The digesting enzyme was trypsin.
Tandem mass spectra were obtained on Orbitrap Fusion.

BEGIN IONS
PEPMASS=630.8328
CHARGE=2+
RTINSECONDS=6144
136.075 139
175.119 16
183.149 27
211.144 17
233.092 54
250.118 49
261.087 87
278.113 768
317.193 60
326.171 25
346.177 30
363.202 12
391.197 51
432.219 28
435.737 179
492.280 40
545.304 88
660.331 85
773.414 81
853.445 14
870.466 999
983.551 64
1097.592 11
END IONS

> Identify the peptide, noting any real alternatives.
1. YNIPLDIDAAR (99%)

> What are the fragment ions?
136.075: Imm-Y, 175.119: y1+, 183.149: internal IP-CO, 211.144: internal IP, 250.118: a2+, 261.087: b2-NH3+, 278.113: b2+, 317.193: y3+, 326.171: internal PLD, 363.202: a3+, 391.197: b3+, 432.219: y4+, 435.737: y8++, 492.280: y9++, 545.304: y5+, 660.331: y6+, 773.414: y7+, 853.445: y8-NH3+, 870.466: y8+, 983.551: y9+, 1097.592: y10+

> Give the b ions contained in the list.
b2 and b3.

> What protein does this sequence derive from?
Tryptophanase (ABID13_005285, A0A3E2VBV3, Enterocloster citroniae), residues 209 to 219.